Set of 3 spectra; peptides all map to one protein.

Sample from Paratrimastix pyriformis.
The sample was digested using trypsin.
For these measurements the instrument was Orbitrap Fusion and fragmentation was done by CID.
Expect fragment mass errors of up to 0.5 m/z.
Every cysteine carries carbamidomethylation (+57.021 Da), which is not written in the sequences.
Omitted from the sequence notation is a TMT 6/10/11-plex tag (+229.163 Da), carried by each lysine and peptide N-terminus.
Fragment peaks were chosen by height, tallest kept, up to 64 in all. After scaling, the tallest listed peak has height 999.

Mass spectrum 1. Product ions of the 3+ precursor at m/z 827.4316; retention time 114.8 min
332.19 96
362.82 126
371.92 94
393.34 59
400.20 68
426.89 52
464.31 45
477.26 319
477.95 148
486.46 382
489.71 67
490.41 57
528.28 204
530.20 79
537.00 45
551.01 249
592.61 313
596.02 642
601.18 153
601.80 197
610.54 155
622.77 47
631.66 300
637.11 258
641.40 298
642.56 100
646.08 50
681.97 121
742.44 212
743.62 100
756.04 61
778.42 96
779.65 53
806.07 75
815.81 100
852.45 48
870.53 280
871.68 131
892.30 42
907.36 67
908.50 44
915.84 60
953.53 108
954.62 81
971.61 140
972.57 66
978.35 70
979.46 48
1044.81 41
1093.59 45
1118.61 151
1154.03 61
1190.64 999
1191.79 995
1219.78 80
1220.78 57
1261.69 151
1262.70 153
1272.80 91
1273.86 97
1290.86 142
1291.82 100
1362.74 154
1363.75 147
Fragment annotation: 1190.64 -> y10+ | 596.02 -> y10++ | 486.46 -> b7++ | 631.66 -> y11++ | 641.40 -> b4+ | 870.53 -> b6+ | 637.11 -> b10-H2O++ | 742.44 -> b5+ | 528.28 -> b3+ | 610.54 -> b9++ | 1362.74 -> y12+ | 1118.61 -> b8+ | 1261.69 -> y11+ | 1363.75 -> y12+ iso1 | 1290.86 -> b10+ | 971.61 -> b7+ | 871.68 -> b6+ iso1 | 681.97 -> y12++ | 953.53 -> b7-H2O+ | 642.56 -> b4+ iso1 | 743.62 -> b5+ iso1 | 1291.82 -> b10+ iso1 | 778.42 -> y6+ | 371.92 -> b5++ | 1272.80 -> b10-H2O+ | 1219.78 -> b9+ | 530.20 -> y4+ | 806.07 -> y14++ | 978.35 -> y8+ | 400.20 -> b2+ | 907.36 -> y7+ | 489.71 -> y8++ | 972.57 -> b7+ iso1 | 393.34 -> y3+ | 1220.78 -> b9+ iso1 | 979.46 -> y8+ iso1 | 1093.59 -> y9+ | 908.50 -> y7+ iso1 | 1044.81 -> b17++
Sequence: AVQITQTFTAPDAEFTHFAR
P(correct): 99%
Other possibilities: -

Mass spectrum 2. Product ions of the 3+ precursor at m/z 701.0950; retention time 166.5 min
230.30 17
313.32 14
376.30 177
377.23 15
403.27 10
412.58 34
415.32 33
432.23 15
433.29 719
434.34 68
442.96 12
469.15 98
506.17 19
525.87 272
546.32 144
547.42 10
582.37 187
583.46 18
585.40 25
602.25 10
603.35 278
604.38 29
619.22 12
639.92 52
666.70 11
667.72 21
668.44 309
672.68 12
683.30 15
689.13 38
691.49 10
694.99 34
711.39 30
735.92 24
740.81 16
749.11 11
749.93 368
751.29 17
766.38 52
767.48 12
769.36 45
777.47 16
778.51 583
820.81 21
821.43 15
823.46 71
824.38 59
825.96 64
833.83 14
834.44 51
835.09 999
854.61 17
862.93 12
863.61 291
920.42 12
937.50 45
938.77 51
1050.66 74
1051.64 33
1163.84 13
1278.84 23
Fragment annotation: 835.09 -> b14++ | 433.29 -> y2+ | 778.51 -> b13++ | 749.93 -> b12++ | 668.44 -> b11++ | 863.61 -> b15++ | 603.35 -> y4+ | 525.87 -> b8++ | 582.37 -> b9++ | 376.30 -> y1+ | 546.32 -> y3+ | 1050.66 -> b8+ | 823.46 -> y6+ | 434.34 -> y2+ iso1 | 825.96 -> b14-H2O++ | 766.38 -> y5+ | 937.50 -> b7+ | 769.36 -> b13-H2O++ | 415.32 -> y2-H2O+ | 711.39 -> b5+ | 604.38 -> y4+ iso1 | 585.40 -> y4-H2O+ | 1278.84 -> b10+ | 377.23 -> y1+ iso1 | 767.48 -> y5+ iso1 | 547.42 -> y3+ iso1
Sequence: EGPVVLLILDGYGIGK
P(correct): 99%
Other possibilities: -

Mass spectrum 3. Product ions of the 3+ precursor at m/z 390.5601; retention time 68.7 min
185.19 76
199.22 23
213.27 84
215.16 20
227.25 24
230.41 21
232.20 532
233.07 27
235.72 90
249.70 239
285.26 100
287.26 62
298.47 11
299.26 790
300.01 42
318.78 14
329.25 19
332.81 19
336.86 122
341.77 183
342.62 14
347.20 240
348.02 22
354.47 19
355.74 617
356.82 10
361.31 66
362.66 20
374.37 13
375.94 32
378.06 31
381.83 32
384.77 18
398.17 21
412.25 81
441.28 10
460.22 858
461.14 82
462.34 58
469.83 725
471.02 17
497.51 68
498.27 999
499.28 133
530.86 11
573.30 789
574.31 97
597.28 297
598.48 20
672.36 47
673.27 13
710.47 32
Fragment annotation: 498.27 -> b2+ or b7++ | 460.22 -> y4+ | 299.26 -> b3++ | 573.30 -> y5+ | 469.83 -> b6++ | 355.74 -> b4++ | 232.20 -> y2+ | 597.28 -> b3+ | 347.20 -> y3+ | 249.70 -> b2++ | 336.86 -> y6++ | 574.31 -> y5+ iso1 | 461.14 -> y4+ iso1 | 412.25 -> b5++ | 361.31 -> b1+ | 287.26 -> y5++ | 672.36 -> y6+ | 710.47 -> b4+ | 598.48 -> b3+ iso1 | 673.27 -> y6+ iso1
Sequence: MHVLLDGR
P(correct): 99%
Other possibilities: -

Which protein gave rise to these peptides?
phosphoglycerate mutase (2,3-diphosphoglycerate-independent) (iPGM, A0SNX3).

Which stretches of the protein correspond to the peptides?
EGPVVLLILDGYGIGK (17-32), MHVLLDGR (166-173), AVQITQTFTAPDAEFTHFAR (303-322).

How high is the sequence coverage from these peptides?
8% of the protein: 44 of 567 residues.